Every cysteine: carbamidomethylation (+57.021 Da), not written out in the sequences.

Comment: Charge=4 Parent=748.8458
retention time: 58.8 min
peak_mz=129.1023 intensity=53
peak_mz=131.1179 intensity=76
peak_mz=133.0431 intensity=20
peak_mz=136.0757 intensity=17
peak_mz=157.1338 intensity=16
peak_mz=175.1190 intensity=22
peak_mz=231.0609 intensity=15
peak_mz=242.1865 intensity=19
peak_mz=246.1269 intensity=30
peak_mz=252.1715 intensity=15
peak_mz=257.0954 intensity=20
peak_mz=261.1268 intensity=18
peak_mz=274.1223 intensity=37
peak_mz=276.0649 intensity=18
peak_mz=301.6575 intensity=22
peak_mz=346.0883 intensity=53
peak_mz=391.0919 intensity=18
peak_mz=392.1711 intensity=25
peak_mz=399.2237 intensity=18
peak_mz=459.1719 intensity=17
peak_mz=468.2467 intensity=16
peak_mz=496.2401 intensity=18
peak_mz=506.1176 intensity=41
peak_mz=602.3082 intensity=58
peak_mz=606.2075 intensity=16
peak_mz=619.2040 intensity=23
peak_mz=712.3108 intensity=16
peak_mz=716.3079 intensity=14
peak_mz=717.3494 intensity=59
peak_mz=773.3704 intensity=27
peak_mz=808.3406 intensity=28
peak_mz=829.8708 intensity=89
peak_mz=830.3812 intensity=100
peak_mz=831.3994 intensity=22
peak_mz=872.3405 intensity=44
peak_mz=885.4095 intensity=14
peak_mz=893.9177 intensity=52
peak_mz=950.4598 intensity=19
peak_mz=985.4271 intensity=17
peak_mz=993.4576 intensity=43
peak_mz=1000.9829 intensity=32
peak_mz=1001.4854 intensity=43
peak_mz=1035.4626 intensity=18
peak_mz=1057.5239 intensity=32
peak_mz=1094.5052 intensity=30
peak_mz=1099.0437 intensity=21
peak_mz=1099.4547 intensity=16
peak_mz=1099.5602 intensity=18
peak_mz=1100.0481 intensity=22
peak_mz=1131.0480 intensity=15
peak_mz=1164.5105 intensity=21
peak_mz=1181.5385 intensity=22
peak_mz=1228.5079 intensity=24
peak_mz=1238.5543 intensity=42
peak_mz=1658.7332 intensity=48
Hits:
- LCDDDIM(+15.99)LTIKPGEHGSTYGGNPLGCR (0.99)
Modifications: oxidation on M7; Chemical formula: C124H198N36O44S3; Precursor error: +0.5 ppm; Matched intensity: 61%; Cleavages seen: 16 of 26; Protein: Ornithine aminotransferase, mitochondrial (OAT, P04181); Neutral mass: 2991.354 Da
Peak annotations: Imm-C(cam) 133.0431 | Imm-Y 136.0757 | y1 175.1190 | internal-DD 231.0609 | internal-IK 242.1865 | a2 246.1269 | internal-IM(+15.99) 261.1268 | b2 274.1223 | internal-CD 276.0649 | y5 2+ 301.6575 | internal-DDD 346.0883 | internal-CDD 391.0919 | y3 392.1711 | internal-DDDI 459.1719 | internal-CDDD 506.1176 | y5 602.3082 | b5 619.2040 | y7 773.3704 | y16 2+ 829.8708 | y17-NH3 2+ 885.4095 | y17 2+ 893.9177 | y18 2+ 950.4598 | y9 993.4576 | y19 2+ 1000.9829 | y19 2+ isotope 1001.4854 | y20 2+ 1057.5239 | y10 1094.5052 | y21-CH4SO 2+ 1099.0437 | y21 2+ 1131.0480 | y11-NH3 1164.5105 | y11 1181.5385 | y12 1238.5543 | y16 1658.7332

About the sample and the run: The sample was sourced from Homo sapiens. Sample details: clinical group: histologically normal; time: fetal; material: gut; extract: basic reversed-phase peptide fractionation; method: basic reversed-phase fractionation, LTQ Orbitrap Elite; fraction: 24. Peptides were fragmented with HCD.